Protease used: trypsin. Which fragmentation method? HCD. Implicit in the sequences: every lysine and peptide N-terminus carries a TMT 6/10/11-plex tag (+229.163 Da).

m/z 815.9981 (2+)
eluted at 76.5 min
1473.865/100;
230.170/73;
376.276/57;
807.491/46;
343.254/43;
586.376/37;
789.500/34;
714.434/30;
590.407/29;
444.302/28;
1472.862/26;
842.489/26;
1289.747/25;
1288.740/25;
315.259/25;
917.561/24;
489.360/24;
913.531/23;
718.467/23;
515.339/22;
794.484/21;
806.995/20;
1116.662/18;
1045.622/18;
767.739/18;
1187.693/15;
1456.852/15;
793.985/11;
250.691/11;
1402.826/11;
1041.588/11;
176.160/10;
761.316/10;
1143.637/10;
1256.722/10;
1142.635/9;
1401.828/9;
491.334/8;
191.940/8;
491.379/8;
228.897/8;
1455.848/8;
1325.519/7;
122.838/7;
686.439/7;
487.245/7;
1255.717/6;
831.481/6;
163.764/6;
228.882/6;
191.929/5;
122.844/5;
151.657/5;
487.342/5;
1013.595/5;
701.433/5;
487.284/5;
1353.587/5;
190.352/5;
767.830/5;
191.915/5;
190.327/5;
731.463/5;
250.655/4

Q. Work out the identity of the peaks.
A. 376.28 y1, 489.36 y2, 590.41 y3, 718.47 y4, 789.50 y5, 917.56 y6, 1045.62 y7, 1116.66 y8, 1187.69 y9, 1288.74 y10, 343.25 b1, 444.30 b2, 515.34 b3, 586.38 b4, 714.43 b5, 842.49 b6, 913.53 b7, 1041.59 b8, 1142.64 b9, 1255.72 b10, 701.43 y4-17, 315.26 a1, 487.34 a3, 686.44 a5, 1013.60 a8, 807.00 precursor-18^2, 807.49 precursor-17^2, 230.17 whole tag, 1143.64 b9 M+1, 1256.72 b10 M+1, 1289.75 y10 M+1

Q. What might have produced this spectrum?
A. LTAAQQAQTLK
Probability correct: 99%

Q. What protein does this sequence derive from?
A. Lipoprotein (BWR10_06545, A0A807REE4), residues 149 to 159; it is shared, with other genes numbering 3.